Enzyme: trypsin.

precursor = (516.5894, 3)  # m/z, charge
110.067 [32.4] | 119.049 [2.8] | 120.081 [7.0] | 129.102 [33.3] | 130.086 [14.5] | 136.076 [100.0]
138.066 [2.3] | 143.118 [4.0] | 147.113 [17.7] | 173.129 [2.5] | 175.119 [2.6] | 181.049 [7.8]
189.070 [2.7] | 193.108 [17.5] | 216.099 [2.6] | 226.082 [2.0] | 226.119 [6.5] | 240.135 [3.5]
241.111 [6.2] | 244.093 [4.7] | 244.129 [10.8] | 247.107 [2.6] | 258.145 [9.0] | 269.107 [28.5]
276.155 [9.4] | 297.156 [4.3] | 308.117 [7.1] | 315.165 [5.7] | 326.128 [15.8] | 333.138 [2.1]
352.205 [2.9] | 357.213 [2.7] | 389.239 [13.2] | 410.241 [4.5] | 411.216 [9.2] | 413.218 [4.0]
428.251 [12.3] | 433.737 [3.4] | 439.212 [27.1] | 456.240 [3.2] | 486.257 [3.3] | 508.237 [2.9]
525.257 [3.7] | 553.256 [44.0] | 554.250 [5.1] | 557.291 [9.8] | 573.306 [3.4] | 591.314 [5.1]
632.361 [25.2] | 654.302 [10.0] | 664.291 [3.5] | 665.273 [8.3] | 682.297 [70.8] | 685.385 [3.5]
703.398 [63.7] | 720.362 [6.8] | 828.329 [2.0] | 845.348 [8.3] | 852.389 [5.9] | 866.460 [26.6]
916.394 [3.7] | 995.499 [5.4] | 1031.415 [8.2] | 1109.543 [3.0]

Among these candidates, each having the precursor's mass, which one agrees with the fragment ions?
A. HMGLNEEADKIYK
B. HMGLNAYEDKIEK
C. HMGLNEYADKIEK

Choice C (HMGLNEYADKIEK).

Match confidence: confident, 99%
Annotation:
y1	147.113
y2	276.155
y3	389.239
y5	632.361
y6	703.398
y6 2+	352.205
y7	866.460
y7 2+	433.737
y8	995.499
y9	1109.543
b2	269.107
b3	326.128
b4	439.212
b5	553.256
b6	682.297
b8	916.394
b9	1031.415
y1-H2O	129.102
y1-NH3	130.086
y2-H2O	258.145
y6-H2O	685.385
b3-H2O	308.117
b6-H2O	664.291
b6-NH3	665.273
b6-NH3 2+	333.138
b7-NH3	828.329
a2	241.111
a4	411.216
a5	525.257
a6	654.302
internal MG	189.070
internal NE-CO	216.099
internal NE-H2O	226.082
internal NE	244.093
internal DK	244.129
internal ADK	315.165
internal DKI	357.213
internal ADKI	428.251
internal DKIE	486.257
imm. Y	136.076